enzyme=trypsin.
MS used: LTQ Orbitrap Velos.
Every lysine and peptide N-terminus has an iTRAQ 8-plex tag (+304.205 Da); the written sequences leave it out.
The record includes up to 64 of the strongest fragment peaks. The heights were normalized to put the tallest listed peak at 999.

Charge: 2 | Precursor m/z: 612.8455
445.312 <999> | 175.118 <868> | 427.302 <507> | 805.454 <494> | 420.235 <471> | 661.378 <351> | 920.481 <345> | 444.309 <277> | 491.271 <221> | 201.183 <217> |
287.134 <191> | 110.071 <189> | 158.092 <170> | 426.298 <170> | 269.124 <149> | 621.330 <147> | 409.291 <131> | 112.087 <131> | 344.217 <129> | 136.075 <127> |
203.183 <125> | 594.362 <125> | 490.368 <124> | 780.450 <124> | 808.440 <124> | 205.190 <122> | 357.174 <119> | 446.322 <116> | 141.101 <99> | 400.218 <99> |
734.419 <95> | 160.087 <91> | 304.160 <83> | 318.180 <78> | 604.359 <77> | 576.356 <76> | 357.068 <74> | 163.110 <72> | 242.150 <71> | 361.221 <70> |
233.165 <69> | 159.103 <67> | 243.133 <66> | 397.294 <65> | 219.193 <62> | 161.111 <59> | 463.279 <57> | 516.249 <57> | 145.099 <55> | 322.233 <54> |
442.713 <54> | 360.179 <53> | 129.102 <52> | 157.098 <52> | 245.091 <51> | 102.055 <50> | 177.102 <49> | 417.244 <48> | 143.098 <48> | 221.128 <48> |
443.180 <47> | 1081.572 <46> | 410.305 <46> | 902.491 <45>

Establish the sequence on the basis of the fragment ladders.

The precursor's neutral mass is 1223.676 Da, given m/z 612.8455 and charge 2+.

Here is the y series, read from the C-terminus and starting from water plus a proton (19.018):
y1 175.118: +156.100 = R
y2 304.160: +129.042 = E
y3 417.244: +113.084 = L/I
y5 621.330: +204.086 = a gap that fits F + G (order open)
y6 734.419: +113.089 = L/I
y7 805.454: +71.035 = A
End of the y ladder to MH+: 419.23 = D with the terminal +304.21

b series from the N-terminal end, starting value H+ (1.007):
b1 420.235: +419.228 = D with the terminal +304.21
b2 491.271: +71.036 = A
b3 604.359: +113.088 = L/I
b4 661.378: +57.019 = G
b5 808.440: +147.062 = F
Beyond the last b ion, up to the whole peptide (MH+, less water): 398.23 = an unresolved gap

Calculated mass 1223.682 Da; matched peptide DALGFIER. The masses do not tell L from I, so that choice is not read from the ladders.

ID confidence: 99%
Peak assignments: 102.06 [immonium E] | 112.09 [immonium R-17] | 158.09 [y1-17] | 175.12 [y1] | 242.15 [int(ALG)] | 287.13 [y2-17] | 304.16 [y2] | 318.18 [int(LGF)] | 400.22 [y3-17] | 417.24 [y3] | 420.24 [b1] | 463.28 [a2] | 491.27 [b2] | 576.36 [a3] | 604.36 [b3] | 621.33 [y5] | 661.38 [b4] | 734.42 [y6] | 780.45 [a5] | 805.45 [y7] | 808.44 [b5]